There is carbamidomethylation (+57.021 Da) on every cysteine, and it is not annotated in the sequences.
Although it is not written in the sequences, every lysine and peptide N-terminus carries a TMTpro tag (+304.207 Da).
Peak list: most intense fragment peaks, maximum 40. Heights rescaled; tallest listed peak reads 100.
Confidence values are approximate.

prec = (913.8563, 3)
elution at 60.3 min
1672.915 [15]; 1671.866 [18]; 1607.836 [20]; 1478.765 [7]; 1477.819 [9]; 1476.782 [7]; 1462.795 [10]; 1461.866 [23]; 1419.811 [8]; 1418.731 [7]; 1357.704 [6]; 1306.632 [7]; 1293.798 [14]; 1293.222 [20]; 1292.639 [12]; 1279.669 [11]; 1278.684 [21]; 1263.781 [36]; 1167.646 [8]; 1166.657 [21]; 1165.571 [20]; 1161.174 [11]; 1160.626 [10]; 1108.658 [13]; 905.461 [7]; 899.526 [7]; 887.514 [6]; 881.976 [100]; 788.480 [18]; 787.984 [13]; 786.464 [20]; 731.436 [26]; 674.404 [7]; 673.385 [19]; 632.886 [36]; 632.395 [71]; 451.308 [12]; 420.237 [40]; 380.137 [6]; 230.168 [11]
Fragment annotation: b1 420.237 | y6 2+ 632.395 | b4 673.385 | y7-NH3 2+ 674.404 | y8 2+ 731.436 | b5 786.464 | y9 2+ 787.984 | y9 2+ isotope 788.480 | b6 887.514 | y6 1263.781 | b9 1278.684 | b10-H2O 1357.704 | y8 1461.866 | b11 1476.782
First choice: DPGVITYDLPTPPGEKK [0.90]
Modified residues: only the fixed ones; Mass error: -7.5 ppm; Matched intensity: 43%; Cleavages seen: 7 of 16; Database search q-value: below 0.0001; Residues the ladder does not order: P2-V4, Y7-D8, P10-T11, P12-K17

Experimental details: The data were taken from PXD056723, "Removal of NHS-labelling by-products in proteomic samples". Organisms in this study: Homo sapiens and Bos taurus. Sample conditions: strain: Expi293; material: cell line tryptic peptides; treatment: Tris quench. The digesting enzyme was trypsin. The measurements used Orbitrap Ascend as the mass spectrometer and HCD for fragmentation.